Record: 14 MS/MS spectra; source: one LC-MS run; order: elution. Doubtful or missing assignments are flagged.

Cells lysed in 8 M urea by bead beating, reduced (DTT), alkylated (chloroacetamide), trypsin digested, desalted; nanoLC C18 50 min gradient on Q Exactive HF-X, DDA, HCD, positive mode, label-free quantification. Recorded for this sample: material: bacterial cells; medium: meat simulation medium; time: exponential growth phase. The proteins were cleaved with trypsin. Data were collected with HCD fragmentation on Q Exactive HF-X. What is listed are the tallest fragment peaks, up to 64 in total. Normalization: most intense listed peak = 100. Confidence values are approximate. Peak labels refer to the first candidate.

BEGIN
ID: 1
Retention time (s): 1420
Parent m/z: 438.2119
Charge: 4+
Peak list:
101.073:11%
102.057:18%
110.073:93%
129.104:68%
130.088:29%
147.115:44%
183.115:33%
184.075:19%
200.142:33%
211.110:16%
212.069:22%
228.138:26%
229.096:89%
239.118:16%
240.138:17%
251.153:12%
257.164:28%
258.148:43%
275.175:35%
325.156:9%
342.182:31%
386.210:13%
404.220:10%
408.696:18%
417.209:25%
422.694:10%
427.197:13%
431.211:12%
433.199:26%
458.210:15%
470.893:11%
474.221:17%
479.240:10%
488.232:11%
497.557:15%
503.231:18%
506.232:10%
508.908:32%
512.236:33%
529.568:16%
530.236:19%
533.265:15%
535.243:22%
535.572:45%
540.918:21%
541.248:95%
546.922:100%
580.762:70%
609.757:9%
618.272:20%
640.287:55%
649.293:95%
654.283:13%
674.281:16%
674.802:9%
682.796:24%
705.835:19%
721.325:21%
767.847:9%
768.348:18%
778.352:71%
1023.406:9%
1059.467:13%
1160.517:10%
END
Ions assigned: nothing assigned
Proposed sequence: no peptide assigned

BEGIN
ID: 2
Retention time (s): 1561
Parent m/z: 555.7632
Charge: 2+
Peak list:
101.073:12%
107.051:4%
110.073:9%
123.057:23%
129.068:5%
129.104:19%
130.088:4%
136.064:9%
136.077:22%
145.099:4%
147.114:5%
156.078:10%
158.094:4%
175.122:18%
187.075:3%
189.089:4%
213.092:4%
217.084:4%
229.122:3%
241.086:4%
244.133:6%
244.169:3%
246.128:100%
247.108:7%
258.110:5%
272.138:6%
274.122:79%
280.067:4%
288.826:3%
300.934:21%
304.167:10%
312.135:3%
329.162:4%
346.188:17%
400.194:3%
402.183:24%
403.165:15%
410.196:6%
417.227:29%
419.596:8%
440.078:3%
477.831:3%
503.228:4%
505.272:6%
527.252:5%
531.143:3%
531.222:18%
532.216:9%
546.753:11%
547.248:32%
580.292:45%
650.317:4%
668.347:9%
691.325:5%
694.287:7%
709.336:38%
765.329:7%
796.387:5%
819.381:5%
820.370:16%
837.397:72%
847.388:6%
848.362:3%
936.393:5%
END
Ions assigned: nothing assigned
Proposed sequence: unassigned

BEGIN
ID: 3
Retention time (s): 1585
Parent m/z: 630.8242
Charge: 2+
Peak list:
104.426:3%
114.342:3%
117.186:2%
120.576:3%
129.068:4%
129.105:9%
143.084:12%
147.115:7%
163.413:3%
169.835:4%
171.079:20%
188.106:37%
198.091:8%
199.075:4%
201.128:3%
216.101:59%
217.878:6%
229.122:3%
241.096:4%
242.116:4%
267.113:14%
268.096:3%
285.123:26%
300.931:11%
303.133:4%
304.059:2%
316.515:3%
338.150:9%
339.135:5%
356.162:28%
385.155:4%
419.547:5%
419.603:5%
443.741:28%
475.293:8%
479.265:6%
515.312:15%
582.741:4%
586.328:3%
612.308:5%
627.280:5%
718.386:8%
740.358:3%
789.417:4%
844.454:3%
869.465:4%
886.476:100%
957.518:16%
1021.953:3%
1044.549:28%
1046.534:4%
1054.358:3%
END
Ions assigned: 147.115: y_1, 475.293: y_4, 718.386: y_6, 789.417: y_7, 886.476: y_8, 443.741: y_8^2, 957.518: y_9, 479.265: y_9^2, 1044.549: y_10, 216.101: b_2, 303.133: b_3, 129.105: y_1-18, 586.328: y_5-18, 198.091: b_2-18, 199.075: b_2-17, 285.123: b_3-18, 356.162: b_4-18, 188.106: a_2, 627.280: PANESQ internal
Proposed sequence: NTSAPANESQLK selected as M+1
Probability correct: 0.99
Alternative assignments: none close
Elemental formula: C51H86N16O21

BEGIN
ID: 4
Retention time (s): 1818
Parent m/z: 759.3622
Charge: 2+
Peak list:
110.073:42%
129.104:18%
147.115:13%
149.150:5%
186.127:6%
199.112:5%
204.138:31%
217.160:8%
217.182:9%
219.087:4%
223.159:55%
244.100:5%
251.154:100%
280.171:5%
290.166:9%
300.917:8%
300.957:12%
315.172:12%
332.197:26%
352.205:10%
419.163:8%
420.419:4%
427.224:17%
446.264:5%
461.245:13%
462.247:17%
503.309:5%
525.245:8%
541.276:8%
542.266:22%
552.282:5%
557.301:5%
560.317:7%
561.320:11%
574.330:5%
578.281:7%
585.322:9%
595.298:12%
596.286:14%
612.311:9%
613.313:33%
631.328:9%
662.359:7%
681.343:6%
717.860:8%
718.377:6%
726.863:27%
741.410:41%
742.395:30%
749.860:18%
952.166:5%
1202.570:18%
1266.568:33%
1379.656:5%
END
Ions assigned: 147.115: y_1, 204.138: y_2, 446.264: y_4, 574.330: y_5, 1266.568: y_11, 1379.656: y_12, 251.154: b_2, 352.205: b_3, 552.282: b_5, 129.104: y_1-18, 186.127: y_2-18, 315.172: y_3-18, 557.301: y_5-17, 1202.570: y_11-64, 223.159: a_2, 726.863: precursor-64^2, 749.860: precursor-18^2, 110.073: imm H
Proposed sequence: HLTAEEM(+15.99)DQLEGK selected as M+1
Probability correct: 0.99
Alternative assignments: none close
Elemental formula: C62H101N17O25S

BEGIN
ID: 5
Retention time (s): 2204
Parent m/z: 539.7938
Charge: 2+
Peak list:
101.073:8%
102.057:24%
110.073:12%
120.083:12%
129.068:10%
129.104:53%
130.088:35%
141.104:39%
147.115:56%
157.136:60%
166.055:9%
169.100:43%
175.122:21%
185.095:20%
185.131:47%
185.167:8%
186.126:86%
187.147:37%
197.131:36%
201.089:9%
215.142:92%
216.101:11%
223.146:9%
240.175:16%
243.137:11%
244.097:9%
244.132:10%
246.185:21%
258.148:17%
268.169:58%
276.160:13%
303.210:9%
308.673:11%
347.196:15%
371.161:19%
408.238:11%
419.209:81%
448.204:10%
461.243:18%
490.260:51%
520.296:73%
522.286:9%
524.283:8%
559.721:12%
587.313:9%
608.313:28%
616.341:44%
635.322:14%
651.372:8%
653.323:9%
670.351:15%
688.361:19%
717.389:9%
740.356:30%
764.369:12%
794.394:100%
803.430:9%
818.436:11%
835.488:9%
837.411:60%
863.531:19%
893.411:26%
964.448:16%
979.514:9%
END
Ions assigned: nothing assigned
Proposed sequence: unidentified

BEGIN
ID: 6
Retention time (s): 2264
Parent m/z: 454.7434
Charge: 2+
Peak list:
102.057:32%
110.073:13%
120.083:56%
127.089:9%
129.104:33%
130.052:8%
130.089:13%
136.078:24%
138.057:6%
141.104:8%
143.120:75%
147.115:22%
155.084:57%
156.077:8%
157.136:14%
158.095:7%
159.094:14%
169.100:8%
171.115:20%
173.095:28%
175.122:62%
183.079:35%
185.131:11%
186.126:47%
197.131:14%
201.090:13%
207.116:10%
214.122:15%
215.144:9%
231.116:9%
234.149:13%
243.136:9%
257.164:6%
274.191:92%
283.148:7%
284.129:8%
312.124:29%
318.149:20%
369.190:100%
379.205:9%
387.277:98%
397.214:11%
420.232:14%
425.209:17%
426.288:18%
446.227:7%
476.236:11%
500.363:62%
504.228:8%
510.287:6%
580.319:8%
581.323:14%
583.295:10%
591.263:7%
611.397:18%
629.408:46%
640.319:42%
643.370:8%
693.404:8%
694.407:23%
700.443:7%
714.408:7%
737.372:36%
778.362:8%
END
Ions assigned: 147.115: y_1, 234.149: y_2, 420.232: y_3, 583.295: y_4, 640.319: y_5, 737.372: y_6, 369.190: y_6^2, 171.115: b_2, 129.104: y_1-18, 130.089: y_1-17, 283.148: y_4-18^2, 143.120: a_2, 318.149: PGY internal, 504.228: PGYW internal, 591.263: PGYWS internal, 136.078: imm Y, 159.094: imm W
Proposed sequence: AVPGYWSK selected as M+1
Probability correct: 0.99
Alternative assignments: none close
Elemental formula: C44H62N10O11

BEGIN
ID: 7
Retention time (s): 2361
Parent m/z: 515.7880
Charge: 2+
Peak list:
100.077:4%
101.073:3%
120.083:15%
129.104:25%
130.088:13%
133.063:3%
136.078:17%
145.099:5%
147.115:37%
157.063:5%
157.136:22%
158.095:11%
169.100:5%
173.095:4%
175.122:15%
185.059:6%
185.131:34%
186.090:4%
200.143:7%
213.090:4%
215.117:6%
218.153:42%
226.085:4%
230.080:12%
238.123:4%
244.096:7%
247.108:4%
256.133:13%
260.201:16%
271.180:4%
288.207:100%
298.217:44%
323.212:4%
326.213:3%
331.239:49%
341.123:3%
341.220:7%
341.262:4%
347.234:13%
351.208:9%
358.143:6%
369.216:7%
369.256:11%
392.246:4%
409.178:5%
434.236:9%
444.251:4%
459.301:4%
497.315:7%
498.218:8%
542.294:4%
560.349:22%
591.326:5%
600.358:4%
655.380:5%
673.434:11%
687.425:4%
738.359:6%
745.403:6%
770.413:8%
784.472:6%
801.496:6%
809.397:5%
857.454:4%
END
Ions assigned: 147.115: y_1, 260.201: y_2, 331.239: y_3, 459.301: y_4, 560.349: y_5, 673.434: y_6, 801.496: y_7, 230.080: b_2, 358.143: b_3, 129.104: y_1-18, 130.088: y_1-17, 784.472: y_7-17, 392.246: y_7-18^2, 101.073: imm Q
Proposed sequence: NN(+0.98)QLTQAIK
Probability correct: 0.70
Alternative assignments: N(+0.98)NQLTQAIK - 0.30
These differ only in where the modification sits.

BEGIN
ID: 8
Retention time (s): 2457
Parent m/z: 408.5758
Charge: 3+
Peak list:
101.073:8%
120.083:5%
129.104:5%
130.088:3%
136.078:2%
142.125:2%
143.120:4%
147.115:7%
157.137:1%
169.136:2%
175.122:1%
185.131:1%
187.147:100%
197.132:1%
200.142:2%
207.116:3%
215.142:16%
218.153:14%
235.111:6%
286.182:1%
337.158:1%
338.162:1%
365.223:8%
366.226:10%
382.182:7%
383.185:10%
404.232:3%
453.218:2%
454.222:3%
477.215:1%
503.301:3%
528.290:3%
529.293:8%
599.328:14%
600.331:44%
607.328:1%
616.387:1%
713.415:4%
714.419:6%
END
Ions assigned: 175.122: y_1, 404.232: y_3, 503.301: y_4, 616.387: y_5, 607.328: b_5, 477.215: b_4-17, 101.073: a_1
Proposed sequence: QHDLLLVTQR selected as M+1
Probability correct: 0.70
Alternative assignments: none close

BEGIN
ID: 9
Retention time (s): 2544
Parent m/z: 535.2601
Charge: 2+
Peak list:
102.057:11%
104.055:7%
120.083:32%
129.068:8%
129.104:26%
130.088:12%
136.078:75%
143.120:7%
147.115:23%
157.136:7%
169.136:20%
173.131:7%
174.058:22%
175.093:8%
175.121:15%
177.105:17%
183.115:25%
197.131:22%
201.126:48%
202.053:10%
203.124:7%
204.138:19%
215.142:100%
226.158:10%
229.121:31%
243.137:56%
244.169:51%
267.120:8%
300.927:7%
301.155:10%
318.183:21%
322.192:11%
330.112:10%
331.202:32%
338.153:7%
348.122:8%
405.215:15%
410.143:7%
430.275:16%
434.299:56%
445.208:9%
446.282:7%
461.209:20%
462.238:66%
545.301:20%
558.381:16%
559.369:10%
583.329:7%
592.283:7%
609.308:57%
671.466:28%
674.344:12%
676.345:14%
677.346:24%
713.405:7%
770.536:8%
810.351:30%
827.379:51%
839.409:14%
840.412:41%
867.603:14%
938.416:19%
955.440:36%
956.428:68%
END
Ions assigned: 147.115: y_1, 204.138: y_2, 318.183: y_3, 405.215: y_4, 462.238: y_5, 609.308: y_6, 827.379: y_7, 956.428: y_8, 243.137: b_2, 461.209: b_3, 129.104: y_1-18, 130.088: y_1-17, 301.155: y_3-17, 445.208: y_5-17, 592.283: y_6-17, 810.351: y_7-17, 938.416: y_8-18, 215.142: a_2, 330.112: EW(+31.99)-18 internal, 348.122: EW(+31.99) internal, 102.057: imm E, 120.083: imm F
Proposed sequence: IEW(+31.99)FGSNGK
Probability correct: 0.90
Alternative assignments: none close
Elemental formula: C48H68N12O16

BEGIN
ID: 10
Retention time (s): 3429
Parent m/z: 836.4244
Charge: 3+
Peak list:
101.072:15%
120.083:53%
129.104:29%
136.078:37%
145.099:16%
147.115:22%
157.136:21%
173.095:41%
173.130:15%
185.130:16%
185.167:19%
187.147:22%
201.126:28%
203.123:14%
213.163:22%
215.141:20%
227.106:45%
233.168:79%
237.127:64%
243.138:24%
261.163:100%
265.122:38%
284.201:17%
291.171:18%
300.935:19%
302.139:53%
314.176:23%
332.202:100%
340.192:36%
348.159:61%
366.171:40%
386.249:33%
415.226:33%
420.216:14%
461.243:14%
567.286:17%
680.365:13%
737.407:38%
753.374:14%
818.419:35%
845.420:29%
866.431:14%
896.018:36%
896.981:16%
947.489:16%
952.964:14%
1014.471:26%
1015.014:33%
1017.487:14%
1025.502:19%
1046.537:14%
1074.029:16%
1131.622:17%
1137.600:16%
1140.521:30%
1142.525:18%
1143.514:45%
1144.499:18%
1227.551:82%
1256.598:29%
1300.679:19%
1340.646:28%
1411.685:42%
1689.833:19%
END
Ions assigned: 147.115: y_1, 737.407: y_6, 1137.600: y_10, 1300.679: y_11, 1689.833: y_14, 845.420: y_14^2, 1015.014: y_17^2, 265.122: b_2, 366.171: b_3, 129.104: y_1-18, 201.126: y_2-17, 1411.685: y_12-18, 348.159: b_3-18, 461.243: b_4-18, 237.127: a_2, 314.176: ALE internal, 340.192: LPE internal, 136.078: imm Y
Proposed sequence: TYTLPELPYEYSALEPH(+57.02)IDAK
Probability correct: 0.35
Alternative assignments: none close

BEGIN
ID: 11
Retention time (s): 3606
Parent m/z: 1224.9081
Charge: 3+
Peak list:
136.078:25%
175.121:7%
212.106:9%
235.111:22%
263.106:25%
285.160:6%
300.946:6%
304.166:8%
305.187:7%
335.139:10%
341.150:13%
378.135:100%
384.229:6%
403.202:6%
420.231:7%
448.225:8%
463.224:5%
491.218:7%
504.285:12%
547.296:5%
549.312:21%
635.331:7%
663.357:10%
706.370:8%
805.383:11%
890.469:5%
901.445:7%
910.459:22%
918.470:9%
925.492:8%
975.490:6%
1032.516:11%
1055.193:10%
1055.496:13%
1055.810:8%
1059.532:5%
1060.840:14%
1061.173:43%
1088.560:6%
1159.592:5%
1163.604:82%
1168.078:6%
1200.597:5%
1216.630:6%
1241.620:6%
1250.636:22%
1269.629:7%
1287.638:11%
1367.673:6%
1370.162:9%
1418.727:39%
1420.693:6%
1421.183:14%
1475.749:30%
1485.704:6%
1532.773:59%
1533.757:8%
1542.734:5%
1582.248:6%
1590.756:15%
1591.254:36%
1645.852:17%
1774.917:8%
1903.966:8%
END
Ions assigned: 305.187: y_3, 549.312: y_5, 663.357: y_6, 925.492: y_8, 1088.560: y_9, 1159.592: y_10, 1059.532: y_18^2, 1370.162: y_24^2, 1420.693: y_25^2, 1542.734: y_27^2, 1591.254: y_28^2, 263.106: b_2, 378.135: b_3, 491.218: b_4, 1582.248: y_28-18^2, 235.111: a_2, 463.224: a_4, 403.202: PFTG internal, 136.078: imm Y, 1421.183: y_25^2 M+1
Proposed sequence: DFDLPN(+0.98)ETGSNFTDNYREPEGLAYYVNPFTGK selected as M+1
Probability correct: 0.35
Alternative assignments: DFDLPNETGSN(+0.98)FTDNYREPEGLAYYVNPFTGK selected as M+1 - 0.25; DFDLPNETGSNFTDN(+0.98)YREPEGLAYYVNPFTGK selected as M+1 - 0.15; DFDLPNETGSNFTDNYREPEGLAYYVNPFTGK selected as M+2 - 0.15
Either deamidation, or the instrument picked a heavier isotope.

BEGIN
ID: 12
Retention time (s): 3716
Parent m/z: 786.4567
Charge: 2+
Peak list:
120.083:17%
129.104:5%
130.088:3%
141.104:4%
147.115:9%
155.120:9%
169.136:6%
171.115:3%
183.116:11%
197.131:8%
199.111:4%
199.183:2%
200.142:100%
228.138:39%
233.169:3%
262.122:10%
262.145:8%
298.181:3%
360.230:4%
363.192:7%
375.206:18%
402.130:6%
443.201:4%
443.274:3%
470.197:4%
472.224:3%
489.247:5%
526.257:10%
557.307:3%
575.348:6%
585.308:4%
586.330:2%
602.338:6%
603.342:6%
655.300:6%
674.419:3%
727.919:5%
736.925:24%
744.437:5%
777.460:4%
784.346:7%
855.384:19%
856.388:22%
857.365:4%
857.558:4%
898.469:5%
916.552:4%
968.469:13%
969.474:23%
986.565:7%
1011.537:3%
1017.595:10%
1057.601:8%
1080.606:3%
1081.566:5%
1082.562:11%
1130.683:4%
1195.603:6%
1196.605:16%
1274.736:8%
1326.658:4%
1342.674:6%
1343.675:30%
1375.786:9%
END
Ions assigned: 147.115: y_1, 262.145: y_2, 575.348: y_5, 674.419: y_6, 916.552: y_8, 1017.595: y_9, 1130.683: y_10, 1274.736: y_12, 1375.786: y_13, 736.925: y_14^2, 197.131: b_2, 298.181: b_3, 129.104: y_1-18, 130.088: y_1-17, 727.919: y_14-18^2, 1080.606: b_11-18, 169.136: a_2, 777.460: precursor-18^2
Proposed sequence: VPTGSLTELVTVLDK
Probability correct: 0.99
Alternative assignments: none close
Elemental formula: C70H122N16O24

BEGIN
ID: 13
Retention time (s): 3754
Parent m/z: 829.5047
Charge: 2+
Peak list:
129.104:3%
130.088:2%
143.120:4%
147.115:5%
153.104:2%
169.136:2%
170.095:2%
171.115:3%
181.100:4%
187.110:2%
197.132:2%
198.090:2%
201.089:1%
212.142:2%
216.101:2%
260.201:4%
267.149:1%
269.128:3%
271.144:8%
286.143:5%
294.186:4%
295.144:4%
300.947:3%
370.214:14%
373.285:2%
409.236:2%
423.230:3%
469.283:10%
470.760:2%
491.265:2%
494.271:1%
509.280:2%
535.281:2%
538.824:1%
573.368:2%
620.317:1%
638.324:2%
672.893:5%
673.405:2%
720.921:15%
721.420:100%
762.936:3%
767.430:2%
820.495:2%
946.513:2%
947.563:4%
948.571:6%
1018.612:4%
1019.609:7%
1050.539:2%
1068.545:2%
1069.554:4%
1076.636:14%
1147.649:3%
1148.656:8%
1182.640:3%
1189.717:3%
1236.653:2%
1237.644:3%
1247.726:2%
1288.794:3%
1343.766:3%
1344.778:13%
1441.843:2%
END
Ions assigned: 409.236: y_3, 767.430: y_7, 1076.636: y_10, 538.824: y_10^2, 1189.717: y_11, 1288.794: y_12, 271.144: b_2, 370.214: b_3, 469.283: b_4, 1018.612: b_10-17, 820.495: precursor-18^2
Proposed sequence: (+43.01)-NLVVLPIVGSTIPHR
Probability correct: 0.90
Alternative assignments: none close
Elemental formula: C75H128N22O20

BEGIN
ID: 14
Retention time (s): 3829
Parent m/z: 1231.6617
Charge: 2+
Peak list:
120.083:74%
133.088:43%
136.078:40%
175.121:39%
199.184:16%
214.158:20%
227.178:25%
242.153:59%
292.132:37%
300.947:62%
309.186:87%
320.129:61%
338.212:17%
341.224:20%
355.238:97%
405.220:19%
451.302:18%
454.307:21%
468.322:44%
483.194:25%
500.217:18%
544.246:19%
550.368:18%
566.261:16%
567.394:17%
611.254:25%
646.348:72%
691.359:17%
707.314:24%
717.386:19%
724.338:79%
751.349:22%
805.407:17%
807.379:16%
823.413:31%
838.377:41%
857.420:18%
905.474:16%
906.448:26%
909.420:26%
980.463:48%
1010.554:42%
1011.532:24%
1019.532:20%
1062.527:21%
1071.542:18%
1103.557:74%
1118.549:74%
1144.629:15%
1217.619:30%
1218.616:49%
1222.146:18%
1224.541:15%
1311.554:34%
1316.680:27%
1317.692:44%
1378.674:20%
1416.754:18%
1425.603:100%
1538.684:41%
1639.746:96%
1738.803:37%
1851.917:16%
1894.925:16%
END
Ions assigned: 646.348: y_6, 717.386: y_7, 1118.549: y_11, 1217.619: y_12, 1316.680: y_13, 242.153: b_2, 355.238: b_3, 468.322: b_4, 567.394: b_5, 1144.629: b_10, 338.212: b_3-17, 451.302: b_4-17, 550.368: b_5-17, 214.158: a_2, 1222.146: precursor-17^2, 120.083: imm F, 1218.616: y_12 M+1, 1317.692: y_13 M+1
Proposed sequence: QLLIVSDFEVVVGTENAPETATK selected as M+2
Probability correct: 0.85
Alternative assignments: none close
Elemental formula: C109H178N26O38